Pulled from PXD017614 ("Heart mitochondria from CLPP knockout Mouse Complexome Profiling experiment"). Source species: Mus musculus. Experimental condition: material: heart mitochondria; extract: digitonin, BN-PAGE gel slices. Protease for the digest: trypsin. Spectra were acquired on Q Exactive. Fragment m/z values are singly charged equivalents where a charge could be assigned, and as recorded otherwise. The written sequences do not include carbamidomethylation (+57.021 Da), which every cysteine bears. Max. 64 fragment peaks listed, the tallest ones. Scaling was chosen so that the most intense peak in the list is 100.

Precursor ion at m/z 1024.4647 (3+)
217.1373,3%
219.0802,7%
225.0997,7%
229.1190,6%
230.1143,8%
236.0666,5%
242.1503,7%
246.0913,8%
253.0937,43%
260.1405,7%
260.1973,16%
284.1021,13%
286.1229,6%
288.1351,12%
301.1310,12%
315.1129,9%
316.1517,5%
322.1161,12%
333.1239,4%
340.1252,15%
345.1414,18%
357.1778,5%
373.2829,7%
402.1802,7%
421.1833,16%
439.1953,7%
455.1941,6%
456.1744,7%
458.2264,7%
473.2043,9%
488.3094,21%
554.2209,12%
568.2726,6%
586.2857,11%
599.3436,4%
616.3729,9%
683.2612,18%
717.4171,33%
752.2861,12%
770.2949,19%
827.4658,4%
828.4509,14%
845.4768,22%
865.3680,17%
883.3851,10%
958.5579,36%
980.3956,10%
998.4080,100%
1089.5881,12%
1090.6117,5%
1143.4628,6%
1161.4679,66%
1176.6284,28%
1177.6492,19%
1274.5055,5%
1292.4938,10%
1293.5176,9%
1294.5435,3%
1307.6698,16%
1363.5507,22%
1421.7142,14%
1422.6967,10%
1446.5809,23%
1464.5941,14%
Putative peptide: DHSVDESLDYMATWNMSMLQTQDIIK 0.99
Modifications: none
Elemental formula: C131H203N33O46S3
Calculated mass: 3070.3722 Da
Cleavages seen: 22 of 25
Protein's organism: Mus musculus
Measured neutral mass: 3070.372 Da
Assigned peaks: 260.1973 [y2] | 373.2829 [y3] | 488.3094 [y4] | 616.3729 [y5] | 717.4171 [y6] | 845.4768 [y7] | 958.5579 [y8] | 1089.5881 [y9] | 1176.6284 [y10] | 1307.6698 [y11] | 1421.7142 [y12] | 253.0937 [b2] | 340.1252 [b3] | 439.1953 [b4] | 554.2209 [b5] | 683.2612 [b6] | 770.2949 [b7] | 883.3851 [b8] | 998.4080 [b9] | 1161.4679 [b10] | 1363.5507 [b12] | 1464.5941 [b13] | 599.3436 [y5-NH3] | 827.4658 [y7-H2O] | 828.4509 [y7-NH3] | 322.1161 [b3-H2O] | 421.1833 [b4-H2O] | 752.2861 [b7-H2O] | 865.3680 [b8-H2O] | 980.3956 [b9-H2O] | 1143.4628 [b10-H2O] | 1274.5055 [b11-H2O] | 1446.5809 [b13-H2O] | 225.0997 [a2] | 219.0802 [internal MS] | 229.1190 [internal LD] | 230.1143 [internal QT] | 242.1503 [internal LQ] | 246.0913 [internal NM] | 260.1405 [internal TW-CO] | 288.1351 [internal TW] | 301.1310 [internal WN] | 315.1129 [internal NMS-H2O] | 316.1517 [internal SLD] | 333.1239 [internal NMS] | 345.1414 [internal TQD] | 357.1778 [internal QDI] | 402.1802 [internal TWN] | 458.2264 [internal TQDI]